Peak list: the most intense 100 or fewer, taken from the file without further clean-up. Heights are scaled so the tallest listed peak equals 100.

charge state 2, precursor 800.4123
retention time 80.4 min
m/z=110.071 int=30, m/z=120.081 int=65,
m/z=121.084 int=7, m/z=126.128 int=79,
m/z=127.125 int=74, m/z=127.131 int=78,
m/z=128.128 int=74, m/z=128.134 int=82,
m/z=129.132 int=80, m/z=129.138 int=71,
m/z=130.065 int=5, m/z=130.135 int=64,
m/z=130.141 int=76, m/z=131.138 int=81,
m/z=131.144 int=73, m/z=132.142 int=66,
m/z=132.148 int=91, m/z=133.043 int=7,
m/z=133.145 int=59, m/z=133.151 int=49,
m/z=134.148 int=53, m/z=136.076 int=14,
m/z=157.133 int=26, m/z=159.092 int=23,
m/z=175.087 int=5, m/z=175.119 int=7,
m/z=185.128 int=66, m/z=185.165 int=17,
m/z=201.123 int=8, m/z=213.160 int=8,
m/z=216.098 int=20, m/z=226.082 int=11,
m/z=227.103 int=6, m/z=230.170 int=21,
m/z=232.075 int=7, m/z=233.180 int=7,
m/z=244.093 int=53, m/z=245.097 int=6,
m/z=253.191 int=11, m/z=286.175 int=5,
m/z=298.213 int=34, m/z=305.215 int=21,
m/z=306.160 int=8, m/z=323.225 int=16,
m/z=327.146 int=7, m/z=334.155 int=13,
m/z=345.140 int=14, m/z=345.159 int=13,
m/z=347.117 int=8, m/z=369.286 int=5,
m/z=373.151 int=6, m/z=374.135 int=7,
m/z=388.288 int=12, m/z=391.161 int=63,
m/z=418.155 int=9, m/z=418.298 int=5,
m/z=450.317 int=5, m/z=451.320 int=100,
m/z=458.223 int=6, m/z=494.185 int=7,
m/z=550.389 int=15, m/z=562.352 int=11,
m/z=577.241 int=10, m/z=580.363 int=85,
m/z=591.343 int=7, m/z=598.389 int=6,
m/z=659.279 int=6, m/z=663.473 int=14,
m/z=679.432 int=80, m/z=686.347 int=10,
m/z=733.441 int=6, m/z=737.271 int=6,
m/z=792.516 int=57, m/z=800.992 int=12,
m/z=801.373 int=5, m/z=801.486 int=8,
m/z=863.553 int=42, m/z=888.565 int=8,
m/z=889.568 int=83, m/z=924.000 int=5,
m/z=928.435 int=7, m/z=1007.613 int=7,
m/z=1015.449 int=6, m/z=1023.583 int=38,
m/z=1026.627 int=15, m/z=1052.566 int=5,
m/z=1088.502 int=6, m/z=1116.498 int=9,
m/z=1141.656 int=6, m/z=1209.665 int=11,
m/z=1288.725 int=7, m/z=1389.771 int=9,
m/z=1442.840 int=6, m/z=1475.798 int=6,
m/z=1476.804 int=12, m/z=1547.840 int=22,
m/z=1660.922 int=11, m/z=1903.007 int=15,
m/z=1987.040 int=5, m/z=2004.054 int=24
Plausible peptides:
1. NEFWC(+57.02)ALVEK(+304.21): 99%
PTMs: carbamidomethylation on C5 and a TMTpro tag on K10; Chemical formula: C67[13C]7H111N15[15N]2O20S; Calculated mass: 1598.8088 Da; Precursor error: +0.8 ppm; Cleavages seen: 8 of 9; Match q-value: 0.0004; Protein's organism: Rattus norvegicus; Precursor neutral mass: 1598.810 Da; Order not shown by the fragments: N1-E2
What each peak is:
451.320	y1
580.363	y2
679.432	y3
792.516	y4
863.553	y5
1023.583	y6
1209.665	y7
244.093	b2
391.161	b3
577.241	b4
737.271	b5
562.352	y2-H2O
226.082	b2-H2O
373.151	b3-H2O
374.135	b3-NH3
216.098	a2
157.133	int(AL-CO)
185.128	int(AL)
185.165	int(LV-CO)
213.160	int(LV)
232.075	int(C(+57.02)A)
306.160	int(FW-CO)
334.155	int(FW)
345.159	int(C(+57.02)AL)
347.117	int(WC(+57.02))
418.155	int(WC(+57.02)A)
494.185	int(FWC(+57.02))
120.081	immonium F
133.043	immonium C(cam)
159.092	immonium W
305.215	intact tag
126.128	tag reporter
127.125	tag reporter
127.131	tag reporter
128.128	tag reporter
128.134	tag reporter
129.132	tag reporter
129.138	tag reporter
130.135	tag reporter
130.141	tag reporter
131.138	tag reporter
131.144	tag reporter
132.142	tag reporter
132.148	tag reporter
133.145	tag reporter
133.151	tag reporter
134.148	tag reporter
121.084	immonium F+i
245.097	b2+i

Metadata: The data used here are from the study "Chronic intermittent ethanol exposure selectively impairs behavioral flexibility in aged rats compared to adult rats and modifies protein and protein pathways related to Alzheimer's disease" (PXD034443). The biological source of the sample is Rattus norvegicus. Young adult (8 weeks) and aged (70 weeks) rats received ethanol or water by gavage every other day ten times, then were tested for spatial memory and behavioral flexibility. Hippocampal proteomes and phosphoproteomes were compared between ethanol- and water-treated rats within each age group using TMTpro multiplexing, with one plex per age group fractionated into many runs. The sample: material: hippocampus; time: young adult (8 weeks old at start); tmt mix: ethanol gavage and water gavage rats; fraction: 23. Digested with trypsin. The data come from Q Exactive HF.